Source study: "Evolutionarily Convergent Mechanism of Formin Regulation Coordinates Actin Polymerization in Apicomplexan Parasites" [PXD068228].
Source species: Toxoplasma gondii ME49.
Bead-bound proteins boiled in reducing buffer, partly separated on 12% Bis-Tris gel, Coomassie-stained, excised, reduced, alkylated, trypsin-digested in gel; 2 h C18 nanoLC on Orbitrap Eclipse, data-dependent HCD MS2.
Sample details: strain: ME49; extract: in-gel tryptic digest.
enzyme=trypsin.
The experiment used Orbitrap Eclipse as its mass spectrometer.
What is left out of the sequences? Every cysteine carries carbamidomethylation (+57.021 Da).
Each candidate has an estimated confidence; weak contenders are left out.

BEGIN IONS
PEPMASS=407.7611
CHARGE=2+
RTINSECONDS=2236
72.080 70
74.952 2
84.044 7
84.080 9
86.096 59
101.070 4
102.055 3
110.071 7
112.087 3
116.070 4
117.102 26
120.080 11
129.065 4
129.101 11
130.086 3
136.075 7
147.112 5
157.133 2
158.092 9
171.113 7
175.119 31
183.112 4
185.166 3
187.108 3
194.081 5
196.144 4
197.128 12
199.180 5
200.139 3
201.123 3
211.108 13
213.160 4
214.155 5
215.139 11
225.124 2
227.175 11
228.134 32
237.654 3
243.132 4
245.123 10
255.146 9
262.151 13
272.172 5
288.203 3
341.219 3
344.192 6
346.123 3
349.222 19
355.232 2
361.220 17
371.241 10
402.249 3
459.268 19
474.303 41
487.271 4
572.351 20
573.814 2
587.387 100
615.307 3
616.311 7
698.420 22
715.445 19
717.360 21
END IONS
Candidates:
- VQLLVSR: 99%
Error: +0.5 ppm
Share of listed intensity explained: 66%
Protein: Cleavage and polyadenylation specificity factor subunit 2 (TGME49_219440, S8FZG0)
Protein positions: 1371-1377
Measured neutral mass: 813.508 Da
Residues the ladder does not order: none
Identified fragments:
72.080	V immonium
84.044	Q-NH3 immonium
86.096	L/I immonium
101.070	Q immonium
112.087	R-NH3 immonium
158.092	y(1)-NH3
175.119	y(1)
185.166	internal LV-CO
187.108	internal VS
199.180	internal LL-CO
200.139	a(2)
211.108	b(2)-NH3
213.160	internal LV
227.175	internal LL
228.134	b(2)
237.654	y(4)²⁺
245.123	y(2)-NH3
262.151	y(2)
341.219	b(3)
344.192	y(3)-NH3
349.222	y(6)-H2O²⁺
355.232	internal QLL
361.220	y(3)
474.303	y(4)
587.387	y(5)
698.420	y(6)-NH3
715.445	y(6)